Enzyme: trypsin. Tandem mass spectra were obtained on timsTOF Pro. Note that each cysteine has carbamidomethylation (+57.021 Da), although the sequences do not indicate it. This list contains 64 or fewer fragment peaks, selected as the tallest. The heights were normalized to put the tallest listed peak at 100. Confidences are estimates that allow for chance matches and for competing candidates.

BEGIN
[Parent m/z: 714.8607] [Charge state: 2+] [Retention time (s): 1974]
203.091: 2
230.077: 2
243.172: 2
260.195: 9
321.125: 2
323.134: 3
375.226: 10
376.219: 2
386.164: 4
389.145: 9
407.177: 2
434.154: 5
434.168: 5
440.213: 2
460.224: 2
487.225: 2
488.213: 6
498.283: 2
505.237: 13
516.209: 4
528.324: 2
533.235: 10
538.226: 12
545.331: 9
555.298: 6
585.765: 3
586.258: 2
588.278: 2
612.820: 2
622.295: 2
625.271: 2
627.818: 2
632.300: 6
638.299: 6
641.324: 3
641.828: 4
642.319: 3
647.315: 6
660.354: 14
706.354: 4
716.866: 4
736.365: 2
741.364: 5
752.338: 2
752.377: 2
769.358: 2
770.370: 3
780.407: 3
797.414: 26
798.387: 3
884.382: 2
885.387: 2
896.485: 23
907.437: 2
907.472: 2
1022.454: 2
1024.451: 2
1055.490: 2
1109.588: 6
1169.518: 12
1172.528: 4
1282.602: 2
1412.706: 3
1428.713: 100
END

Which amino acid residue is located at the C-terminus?
Lysine, i.e. K.

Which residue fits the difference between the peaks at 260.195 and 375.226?
Difference 115.031, in line with aspartate (D) (residue mass 115.027).

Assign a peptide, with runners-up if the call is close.
FGDNVVHDGLDLK 99%

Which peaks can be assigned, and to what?
1428.713 (p), 797.414 (y(7)), 896.485 (y(8)), 660.354 (y(6)), 505.237 (a(5)), 1169.518 (b(11)), 533.235 (b(5)), 375.226 (y(3)), 260.195 (y(2)), 545.331 (y(5)), 1109.588 (y(10)), 555.298 (y(10) 2+), 632.300 (b(6)), 434.168 (b(4)), 741.364 (a(7)), 706.354 (p-NH3 2+), 386.164 (internal-GDNV), 516.209 (b(5)-NH3), 641.828 (y(12) 2+ isotope), 641.324 (y(12) 2+), 752.338 (b(7)-NH3), 612.820 (y(11) 2+), 769.358 (b(7)), 1282.602 (b(12)), 230.077 (internal-DN), 243.172 (y(2)-NH3), 884.382 (b(8)), 498.283 (y(9) 2+)

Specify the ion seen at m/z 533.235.
The peak at m/z 533.235 is b(5): the first 5 residues (FGDNV), charge 1+.